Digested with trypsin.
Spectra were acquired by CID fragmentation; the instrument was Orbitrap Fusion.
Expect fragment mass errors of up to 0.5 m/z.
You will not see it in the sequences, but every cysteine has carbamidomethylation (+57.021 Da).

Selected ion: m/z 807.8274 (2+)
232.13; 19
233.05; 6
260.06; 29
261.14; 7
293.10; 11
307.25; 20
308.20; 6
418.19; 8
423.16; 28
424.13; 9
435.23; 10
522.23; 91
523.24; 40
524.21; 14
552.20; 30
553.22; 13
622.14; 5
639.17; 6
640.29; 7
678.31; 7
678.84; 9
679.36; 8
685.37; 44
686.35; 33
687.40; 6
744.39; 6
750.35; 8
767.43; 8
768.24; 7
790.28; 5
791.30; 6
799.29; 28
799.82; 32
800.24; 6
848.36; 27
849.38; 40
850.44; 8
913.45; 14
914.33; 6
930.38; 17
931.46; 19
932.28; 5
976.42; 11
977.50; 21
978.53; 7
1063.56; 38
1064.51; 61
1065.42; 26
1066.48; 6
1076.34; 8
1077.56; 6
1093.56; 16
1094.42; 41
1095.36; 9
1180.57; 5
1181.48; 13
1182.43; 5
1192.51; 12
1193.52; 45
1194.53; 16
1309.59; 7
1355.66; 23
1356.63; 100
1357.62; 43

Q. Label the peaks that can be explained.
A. {"307.25": "y_2+ +CK", "435.23": "y_3+ +Q", "522.23": "y_4+ +S", "685.37": "y_5+ +Y", "848.36": "y_6+ +Y", "976.42": "y_7+ +Q", "1063.56": "y_8+ +S", "1192.51": "y_9+ +E", "1355.66": "y_10+ +Y", "678.31": "y_10++", "260.06": "b_2+ +CV", "423.16": "b_3+ +Y", "552.20": "b_4+ +E", "639.17": "b_5+ +S", "767.43": "b_6+ +Q", "930.38": "b_7+ +Y", "1093.56": "b_8+ +Y", "1180.57": "b_9+ +S", "418.19": "y_3-NH3+", "750.35": "b_6-NH3+", "913.45": "b_7-NH3+", "1076.34": "b_8-NH3+", "232.13": "a_2+", "799.82": "parent-NH3++", "424.13": "b_3+ M+1", "523.24": "y_4+ M+1", "553.22": "b_4+ M+1", "914.33": "b_7-NH3+ M+1"}

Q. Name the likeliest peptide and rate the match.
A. CVYESQYYSQCK
Chance of being right: 0.99
Alternatives: none